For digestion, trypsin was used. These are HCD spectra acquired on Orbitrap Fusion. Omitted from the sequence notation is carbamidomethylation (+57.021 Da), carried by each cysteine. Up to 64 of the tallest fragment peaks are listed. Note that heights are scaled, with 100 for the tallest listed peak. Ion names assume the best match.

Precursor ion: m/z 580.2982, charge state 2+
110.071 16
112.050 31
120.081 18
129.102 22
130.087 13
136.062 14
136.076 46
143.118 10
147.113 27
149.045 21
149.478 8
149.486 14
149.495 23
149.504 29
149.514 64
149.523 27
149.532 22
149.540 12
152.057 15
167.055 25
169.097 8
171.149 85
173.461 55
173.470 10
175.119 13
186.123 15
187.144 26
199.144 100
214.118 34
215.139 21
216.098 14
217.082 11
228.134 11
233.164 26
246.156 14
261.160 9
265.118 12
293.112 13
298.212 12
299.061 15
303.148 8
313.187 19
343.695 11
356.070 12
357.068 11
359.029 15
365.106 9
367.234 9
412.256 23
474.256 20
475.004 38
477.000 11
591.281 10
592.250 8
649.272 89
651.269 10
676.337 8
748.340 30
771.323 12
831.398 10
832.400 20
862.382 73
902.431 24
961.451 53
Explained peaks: 175.119 -> y1 +R, 246.156 -> y2 +A, 592.250 -> y5 +CGE, 649.272 -> y6 +G, 748.340 -> y7 +V, 862.382 -> y8 +N, 961.451 -> y9 +V, 199.144 -> b2 +VV, 298.212 -> b3 +V, 412.256 -> b4 +N, 171.149 -> a2, 313.187 -> int(VVN)
Possible identities:
1. VVVNVGCGEAR (high)
Mods: only the fixed ones
Formula: C47H82N16O16S
Monoisotopic mass: 1158.5815 Da
Precursor mass error: +0.3 ppm
Backbone bonds with an ion: 7 of 10
Precursor neutral mass: 1158.582 Da
Residues the ladder does not order: C7-E9